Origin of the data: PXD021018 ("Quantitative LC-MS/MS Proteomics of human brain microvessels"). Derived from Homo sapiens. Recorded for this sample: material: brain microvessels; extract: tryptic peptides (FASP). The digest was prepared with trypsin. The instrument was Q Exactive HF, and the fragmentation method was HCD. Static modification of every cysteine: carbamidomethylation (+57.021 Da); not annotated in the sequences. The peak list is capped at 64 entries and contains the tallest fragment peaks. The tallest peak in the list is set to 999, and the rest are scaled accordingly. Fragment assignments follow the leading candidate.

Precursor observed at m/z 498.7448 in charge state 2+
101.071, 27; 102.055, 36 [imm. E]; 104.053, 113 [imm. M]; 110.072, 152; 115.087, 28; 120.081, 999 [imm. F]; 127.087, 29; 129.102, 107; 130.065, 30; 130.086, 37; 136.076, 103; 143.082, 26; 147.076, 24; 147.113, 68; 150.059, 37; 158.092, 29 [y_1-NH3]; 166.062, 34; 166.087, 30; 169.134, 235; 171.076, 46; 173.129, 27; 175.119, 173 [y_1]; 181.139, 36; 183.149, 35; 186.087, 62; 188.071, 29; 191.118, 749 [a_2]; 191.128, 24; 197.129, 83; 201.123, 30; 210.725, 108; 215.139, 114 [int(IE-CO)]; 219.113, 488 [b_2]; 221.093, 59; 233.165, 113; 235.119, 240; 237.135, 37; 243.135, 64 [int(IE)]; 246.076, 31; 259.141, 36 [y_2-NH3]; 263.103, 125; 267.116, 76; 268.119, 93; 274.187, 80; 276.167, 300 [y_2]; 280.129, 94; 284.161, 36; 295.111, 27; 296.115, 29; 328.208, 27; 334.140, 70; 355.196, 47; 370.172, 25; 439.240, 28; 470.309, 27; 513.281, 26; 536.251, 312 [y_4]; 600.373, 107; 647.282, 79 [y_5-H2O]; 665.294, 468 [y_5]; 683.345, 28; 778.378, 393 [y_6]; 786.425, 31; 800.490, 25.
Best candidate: AFIEMETR [99%]
Calculated monoisotopic mass: 995.4746 Da
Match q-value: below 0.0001
From protein: Matrin-3 (MATR3, P43243)
Residues: 535-542
Termini: one end was not made by the enzyme